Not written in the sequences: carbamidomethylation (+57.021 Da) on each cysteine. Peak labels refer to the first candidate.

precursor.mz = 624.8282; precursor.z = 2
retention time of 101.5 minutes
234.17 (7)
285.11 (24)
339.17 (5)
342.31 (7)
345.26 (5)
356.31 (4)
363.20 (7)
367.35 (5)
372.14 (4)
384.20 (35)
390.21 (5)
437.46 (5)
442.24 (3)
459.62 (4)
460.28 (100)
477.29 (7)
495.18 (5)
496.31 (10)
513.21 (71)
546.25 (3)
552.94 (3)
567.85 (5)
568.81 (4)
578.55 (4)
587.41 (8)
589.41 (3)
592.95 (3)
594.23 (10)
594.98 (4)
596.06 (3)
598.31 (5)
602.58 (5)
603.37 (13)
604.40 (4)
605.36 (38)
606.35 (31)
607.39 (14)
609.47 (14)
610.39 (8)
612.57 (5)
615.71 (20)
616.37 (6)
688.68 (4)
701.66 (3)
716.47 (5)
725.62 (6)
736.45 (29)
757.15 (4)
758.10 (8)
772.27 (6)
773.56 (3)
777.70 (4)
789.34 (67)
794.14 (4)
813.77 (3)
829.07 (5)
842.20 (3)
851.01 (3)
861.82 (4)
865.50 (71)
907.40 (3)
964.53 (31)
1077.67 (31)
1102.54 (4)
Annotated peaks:
y2 +SK	234.17
y3 +E	363.20
y4 +P	460.28
y6 +LY	736.45
y7 +E	865.50
y8 +V	964.53
y9 +L	1077.67
b2 +(carb)-QL	285.11
b3 +V	384.20
b4 +E	513.21
b6 +LY	789.34
b9 +PES	1102.54
y3-18	345.26
y4-18	442.24
b3-17	367.35
b4-18	495.18
b4-17	496.31
b5-17	609.47
a3	356.31
precursor-18^2	615.71
Top hit: (carb)-QLVELYPESK
Assignment confidence: good, 90%
Formula: C56H89N13O19 | Precursor mass error: +1.7 ppm | Bond coverage: 8 of 9 | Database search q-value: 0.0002 | Protein's organism: Bacillus subtilis

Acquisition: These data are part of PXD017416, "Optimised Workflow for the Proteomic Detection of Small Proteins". Organism of origin: Bacillus subtilis subsp. subtilis str. 168. The sample: strain: 168 trp+; material: cells; extract: Lys-C digest; method: LTQ Orbitrap Elite, CID. Dissociation method: CID. MS2 resolution: low (0.5 m/z tolerance).